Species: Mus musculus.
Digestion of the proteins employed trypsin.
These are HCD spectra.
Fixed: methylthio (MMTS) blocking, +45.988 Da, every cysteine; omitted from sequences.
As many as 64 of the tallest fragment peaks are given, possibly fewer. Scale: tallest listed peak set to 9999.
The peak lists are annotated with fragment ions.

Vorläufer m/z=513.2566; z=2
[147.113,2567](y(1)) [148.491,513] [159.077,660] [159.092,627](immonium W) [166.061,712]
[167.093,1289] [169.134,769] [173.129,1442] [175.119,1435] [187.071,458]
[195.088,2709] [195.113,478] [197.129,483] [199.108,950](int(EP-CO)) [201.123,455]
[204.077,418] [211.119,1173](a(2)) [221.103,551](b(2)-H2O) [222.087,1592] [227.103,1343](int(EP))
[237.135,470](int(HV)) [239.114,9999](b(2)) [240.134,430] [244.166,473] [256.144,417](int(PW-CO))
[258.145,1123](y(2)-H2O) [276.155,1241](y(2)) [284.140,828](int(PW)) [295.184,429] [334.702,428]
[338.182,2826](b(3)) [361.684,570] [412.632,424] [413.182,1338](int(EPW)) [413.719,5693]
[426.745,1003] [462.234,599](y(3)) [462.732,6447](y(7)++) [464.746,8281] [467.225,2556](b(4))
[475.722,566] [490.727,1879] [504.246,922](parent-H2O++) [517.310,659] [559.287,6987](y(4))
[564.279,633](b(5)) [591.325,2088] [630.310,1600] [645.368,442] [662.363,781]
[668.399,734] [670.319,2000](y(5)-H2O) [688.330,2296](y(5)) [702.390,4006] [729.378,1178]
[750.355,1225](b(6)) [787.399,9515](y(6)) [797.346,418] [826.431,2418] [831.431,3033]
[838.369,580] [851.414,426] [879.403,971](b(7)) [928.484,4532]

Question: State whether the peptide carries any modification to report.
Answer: No modifications to list.

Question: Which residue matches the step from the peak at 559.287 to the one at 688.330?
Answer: The spacing of 129.043 matches glutamate (E), whose residue mass is 129.043.

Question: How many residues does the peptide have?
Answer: It contains 8 residues.

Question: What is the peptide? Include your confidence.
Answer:
1) THVEPWEK | firm, 99%

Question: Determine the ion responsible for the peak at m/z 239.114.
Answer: The ion b(2) gives the peak at m/z 239.114; it corresponds to the first 2 residues (TH), charge 1+.

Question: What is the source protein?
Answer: Pre-mRNA-splicing factor 38B (Prpf38b, Q80SY5), residues 95 to 102.

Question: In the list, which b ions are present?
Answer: b2, b3, b4, b5, b6 and b7.

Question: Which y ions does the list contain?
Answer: y1, y2, y3, y4, y5, y6 and y7.